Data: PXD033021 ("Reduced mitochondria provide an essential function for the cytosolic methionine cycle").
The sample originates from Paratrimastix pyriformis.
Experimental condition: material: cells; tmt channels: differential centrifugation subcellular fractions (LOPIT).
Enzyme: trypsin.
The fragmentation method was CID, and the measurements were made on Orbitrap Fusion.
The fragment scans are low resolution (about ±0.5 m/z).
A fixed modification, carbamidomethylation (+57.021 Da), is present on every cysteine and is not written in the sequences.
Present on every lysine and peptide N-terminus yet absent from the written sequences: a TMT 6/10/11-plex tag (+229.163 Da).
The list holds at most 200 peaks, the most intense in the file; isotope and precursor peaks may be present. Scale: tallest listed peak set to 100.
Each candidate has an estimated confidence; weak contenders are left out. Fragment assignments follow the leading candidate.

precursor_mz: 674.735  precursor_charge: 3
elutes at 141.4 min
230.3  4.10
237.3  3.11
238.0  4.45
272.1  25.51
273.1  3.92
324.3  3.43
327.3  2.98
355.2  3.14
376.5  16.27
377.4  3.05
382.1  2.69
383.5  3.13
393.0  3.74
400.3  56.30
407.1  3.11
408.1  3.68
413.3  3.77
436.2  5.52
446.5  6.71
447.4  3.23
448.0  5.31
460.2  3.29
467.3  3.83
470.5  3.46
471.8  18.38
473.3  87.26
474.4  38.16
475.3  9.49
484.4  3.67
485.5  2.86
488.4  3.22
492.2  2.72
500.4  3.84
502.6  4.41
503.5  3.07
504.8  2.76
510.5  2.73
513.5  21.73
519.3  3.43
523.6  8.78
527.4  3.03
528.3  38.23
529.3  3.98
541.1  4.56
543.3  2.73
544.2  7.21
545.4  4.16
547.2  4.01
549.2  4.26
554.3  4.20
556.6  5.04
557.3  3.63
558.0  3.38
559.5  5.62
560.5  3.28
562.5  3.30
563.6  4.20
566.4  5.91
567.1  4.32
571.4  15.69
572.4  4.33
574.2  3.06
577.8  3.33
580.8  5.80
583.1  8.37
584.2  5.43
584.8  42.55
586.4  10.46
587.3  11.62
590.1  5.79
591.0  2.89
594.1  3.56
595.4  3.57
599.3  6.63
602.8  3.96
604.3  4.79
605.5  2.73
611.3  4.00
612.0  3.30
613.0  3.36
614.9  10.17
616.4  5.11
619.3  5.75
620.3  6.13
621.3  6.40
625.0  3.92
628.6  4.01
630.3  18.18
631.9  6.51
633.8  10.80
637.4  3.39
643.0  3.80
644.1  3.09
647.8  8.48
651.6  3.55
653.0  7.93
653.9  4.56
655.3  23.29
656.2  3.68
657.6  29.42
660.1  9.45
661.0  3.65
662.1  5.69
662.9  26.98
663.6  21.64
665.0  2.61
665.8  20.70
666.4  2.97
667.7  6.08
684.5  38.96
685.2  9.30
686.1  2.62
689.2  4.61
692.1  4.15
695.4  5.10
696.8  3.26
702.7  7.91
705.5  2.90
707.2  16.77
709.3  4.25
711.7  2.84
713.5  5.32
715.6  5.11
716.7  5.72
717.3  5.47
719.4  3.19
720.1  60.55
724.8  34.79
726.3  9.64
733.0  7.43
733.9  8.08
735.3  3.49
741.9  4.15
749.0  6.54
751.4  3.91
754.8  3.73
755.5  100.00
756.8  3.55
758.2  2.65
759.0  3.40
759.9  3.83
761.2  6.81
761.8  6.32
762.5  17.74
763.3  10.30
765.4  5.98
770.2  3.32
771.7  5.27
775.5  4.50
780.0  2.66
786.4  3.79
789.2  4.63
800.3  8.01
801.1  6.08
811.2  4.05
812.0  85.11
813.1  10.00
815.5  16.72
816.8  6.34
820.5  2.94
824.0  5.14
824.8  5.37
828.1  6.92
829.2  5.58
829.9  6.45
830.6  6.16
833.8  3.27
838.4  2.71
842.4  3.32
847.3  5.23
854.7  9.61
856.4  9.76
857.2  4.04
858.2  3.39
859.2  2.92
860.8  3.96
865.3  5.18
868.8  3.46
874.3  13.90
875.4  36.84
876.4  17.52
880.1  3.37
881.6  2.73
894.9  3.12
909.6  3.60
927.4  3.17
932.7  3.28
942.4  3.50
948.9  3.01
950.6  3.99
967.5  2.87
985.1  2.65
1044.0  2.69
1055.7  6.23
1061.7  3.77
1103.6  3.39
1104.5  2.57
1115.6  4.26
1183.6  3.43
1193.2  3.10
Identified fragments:
y2 +PR 272.1
y3 +Q 400.3
y4 +L 513.5
y6 +AA 655.3
y7 +A 726.3
y9 +LQ 967.5
b4 630.3
b8 1055.7
b8²⁺ 528.3
b9²⁺ +L 584.8
b11²⁺ +QA 684.5
b12²⁺ +A 720.1
b13²⁺ +A 755.5
b14²⁺ +L 812.0
a3 473.3
y6 M+1 656.2
Likeliest peptide: LSAEQLALLQAAALQPR, probability 90%
Chemical formula: C87[13C]4H157N24[15N]O26; Cleavages seen: 9 of 16; Protein: Swi snf complex protein (PAPYR_7763, A0ABQ8UCD1); Protein positions: 418-434; Taxon: Paratrimastix pyriformis; Precursor neutral mass: 2021.183 Da